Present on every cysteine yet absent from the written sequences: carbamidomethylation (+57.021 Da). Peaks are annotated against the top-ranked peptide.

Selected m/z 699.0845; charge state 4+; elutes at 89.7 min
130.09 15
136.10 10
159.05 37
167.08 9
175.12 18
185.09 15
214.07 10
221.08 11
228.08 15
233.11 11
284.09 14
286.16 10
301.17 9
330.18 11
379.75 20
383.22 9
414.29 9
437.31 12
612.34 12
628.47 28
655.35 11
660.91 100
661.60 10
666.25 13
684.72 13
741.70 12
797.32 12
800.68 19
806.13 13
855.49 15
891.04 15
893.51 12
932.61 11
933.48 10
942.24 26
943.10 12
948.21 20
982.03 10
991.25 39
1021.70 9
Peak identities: 175.12 is y1 | 233.11 is a2 | 330.18 is b3-H2O | 684.72 is y12 2+ | 806.13 is y14 2+ | 855.49 is y15 2+ | 891.04 is y16 2+ | 948.21 is y17 2+ or b17-H2O 2+ | 1021.70 is y18 2+
Best match: EMSAFDAFNAVQDHVLHAAQAHIDR
Estimated confidence: 0.90
Competing matches: none
Modified residues: none; Elemental formula: C121H181N37O38S; Monoisotopic mass: 2792.3089 Da; Share of listed intensity explained: 19%; Backbone bonds with an ion: 6 of 24; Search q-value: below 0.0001; Taxon: Mycolicibacterium smegmatis; Measured neutral mass: 2792.309 Da; Residues the ladder does not order: E1-A7, F8-N9, Q12-D13, H14-D24

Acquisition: Sample species: Mycolicibacterium smegmatis. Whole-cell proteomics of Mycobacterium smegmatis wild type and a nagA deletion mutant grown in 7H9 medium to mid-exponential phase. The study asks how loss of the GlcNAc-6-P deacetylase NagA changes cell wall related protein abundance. Conditions of this sample: material: whole cells; medium: Middlebrook 7H9; time: mid-exponential phase (OD600 0.8); genotype: nagA deletion mutant. Proteolysis was carried out with trypsin. Which instrument? Orbitrap Fusion. Expect fragment mass errors of up to 0.5 m/z.